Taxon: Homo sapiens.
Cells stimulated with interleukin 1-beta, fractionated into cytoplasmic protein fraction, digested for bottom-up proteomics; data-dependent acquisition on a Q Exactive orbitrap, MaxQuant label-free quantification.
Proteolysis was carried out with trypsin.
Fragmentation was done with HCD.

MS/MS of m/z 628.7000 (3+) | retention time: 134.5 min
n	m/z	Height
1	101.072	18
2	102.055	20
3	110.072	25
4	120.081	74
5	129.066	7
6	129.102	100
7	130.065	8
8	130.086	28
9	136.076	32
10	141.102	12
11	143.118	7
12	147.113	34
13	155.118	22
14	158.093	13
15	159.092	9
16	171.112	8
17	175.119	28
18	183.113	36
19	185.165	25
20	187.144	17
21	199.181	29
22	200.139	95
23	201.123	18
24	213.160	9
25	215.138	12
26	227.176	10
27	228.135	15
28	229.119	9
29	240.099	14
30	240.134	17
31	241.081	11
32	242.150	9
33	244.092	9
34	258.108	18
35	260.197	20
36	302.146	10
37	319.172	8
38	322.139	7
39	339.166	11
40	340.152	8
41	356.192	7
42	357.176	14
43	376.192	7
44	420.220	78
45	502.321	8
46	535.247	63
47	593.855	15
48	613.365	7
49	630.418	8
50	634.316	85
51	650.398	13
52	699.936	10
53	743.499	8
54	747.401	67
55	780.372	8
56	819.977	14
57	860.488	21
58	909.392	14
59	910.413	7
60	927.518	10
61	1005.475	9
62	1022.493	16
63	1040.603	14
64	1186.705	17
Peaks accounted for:
147.113 y1 +K
260.197 y2 +L
187.144 y3 2+ +I
502.321 y4 +E
630.418 y5 +K
743.499 y6 +L
1186.705 y10
593.855 y10 2+
650.398 y11 2+ +L
699.936 y12 2+ +V
228.135 b2 +NL
356.192 b3 +Q
129.102 y1-H2O
130.086 y1-NH3
819.977 y14-NH3 2+
339.166 b3-NH3
747.401 b13-NH3 2+
860.488 b15-NH3 2+
200.139 a2
357.176 internal QEV
101.072 immonium Q
102.055 immonium E
Suggested sequence: NLQEVLGEEKLKEILK via the M+1 peak (confidence 0.85) / anything else (confidence 0.15)
Chemical formula: C84H147N21O27; Intensity explained: 41%; Backbone bonds with an ion: 11 of 15; Protein's organism: Homo sapiens; Residues whose order the peaks leave open: N1-L2, G7-K10